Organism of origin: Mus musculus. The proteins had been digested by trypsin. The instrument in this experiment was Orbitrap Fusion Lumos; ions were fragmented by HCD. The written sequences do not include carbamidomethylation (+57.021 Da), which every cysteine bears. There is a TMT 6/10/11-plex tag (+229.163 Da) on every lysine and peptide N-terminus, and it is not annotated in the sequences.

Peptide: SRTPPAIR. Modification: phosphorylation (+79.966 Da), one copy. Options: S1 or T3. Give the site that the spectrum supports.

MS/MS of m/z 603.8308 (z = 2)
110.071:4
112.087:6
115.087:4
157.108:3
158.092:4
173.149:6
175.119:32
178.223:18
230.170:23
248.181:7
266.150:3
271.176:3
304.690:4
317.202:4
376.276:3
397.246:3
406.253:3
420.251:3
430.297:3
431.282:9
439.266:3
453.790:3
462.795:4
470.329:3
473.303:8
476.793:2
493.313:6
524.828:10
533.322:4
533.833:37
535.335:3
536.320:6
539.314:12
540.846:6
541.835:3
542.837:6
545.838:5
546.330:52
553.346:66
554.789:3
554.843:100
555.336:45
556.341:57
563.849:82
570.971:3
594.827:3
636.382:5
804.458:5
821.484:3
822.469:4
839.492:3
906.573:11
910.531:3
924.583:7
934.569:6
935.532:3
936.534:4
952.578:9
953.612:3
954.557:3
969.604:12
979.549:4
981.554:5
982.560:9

T3 is the site: SRT[Phospho]PPAIR. T3 accounts for b1 at 317.202 and b2 at 473.303, which S1 cannot do.

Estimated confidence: confident, 99%
Peak identities:
  554.843 prec-98^2
  553.346 y5
  556.341 b3-98
  175.119 y1
  230.170 cleaved tag
  473.303 b2
  536.320 y5-17
  112.087 R-17 immonium
  934.569 b7-98
  636.382 y6-98
  317.202 b1
  158.092 y1-17
  266.150 PPA internal
  157.108 y1-18
  821.484 b6-98
  439.266 y4-17
  271.176 y2-17
  594.827 prec-18^2